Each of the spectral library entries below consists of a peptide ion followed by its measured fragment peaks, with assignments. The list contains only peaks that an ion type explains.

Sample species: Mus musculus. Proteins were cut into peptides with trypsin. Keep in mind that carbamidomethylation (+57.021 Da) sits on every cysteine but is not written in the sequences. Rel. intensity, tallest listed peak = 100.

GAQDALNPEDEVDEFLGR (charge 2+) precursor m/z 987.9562
101.07,"13" (a2)
120.08,"39" (imm(F))
129.07,"5" (b2)
175.12,"17" (y1)
232.14,"7" (y2)
257.12,"6" (b3)
315.13,"15" (internal-AQD)
345.22,"5" (y3)
355.12,"6" (b4-NH3)
372.15,"8" (b4)
428.21,"6" (internal-QDAL)
443.19,"14" (b5)
492.29,"7" (y4)
556.28,"8" (b6)
621.33,"16" (y5)
736.36,"7" (y6)
835.43,"5" (y7)
964.47,"15" (y8)
1079.50,"8" (y9)
1208.53,"5" (y10)
1305.59,"100" (y11)
1402.61,"8" (y12-NH3)
1419.64,"29" (y12)
1532.73,"11" (y13)
Certainty: 0.99

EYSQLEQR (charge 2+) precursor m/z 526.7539
101.07,"50" (imm(Q))
102.06,"29" (a1)
112.09,"9" (imm(R-NH3))
136.08,"68" (imm(Y))
175.12,"50" (y1)
265.12,"67" (a2)
275.10,"18" (b2-H2O)
303.18,"46" (y2)
362.13,"16" (b3-H2O)
432.22,"50" (y3)
545.30,"70" (y4)
656.33,"24" (y5-NH3)
673.37,"28" (y5)
760.39,"100" (y6)
Certainty: 0.99

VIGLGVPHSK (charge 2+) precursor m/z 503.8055
110.07,"10" (imm(H))
129.10,"20" (y1-H2O)
130.09,"8" (y1-NH3)
143.12,"6" (internal-IG-CO)
147.11,"12" (y1)
171.11,"5" (internal-IG)
185.16,"100" (a2)
213.16,"23" (b2)
228.13,"4" (internal-GLG)
234.14,"6" (y2)
235.12,"21" (internal-PH)
270.18,"22" (b3)
322.15,"4" (internal-PHS)
371.20,"5" (y3)
450.25,"14" (y4-H2O)
468.26,"83" (y4)
567.32,"5" (y5)
624.35,"27" (y6)
737.43,"6" (y7)
794.45,"74" (y8)
907.53,"5" (y9)
Certainty: 0.99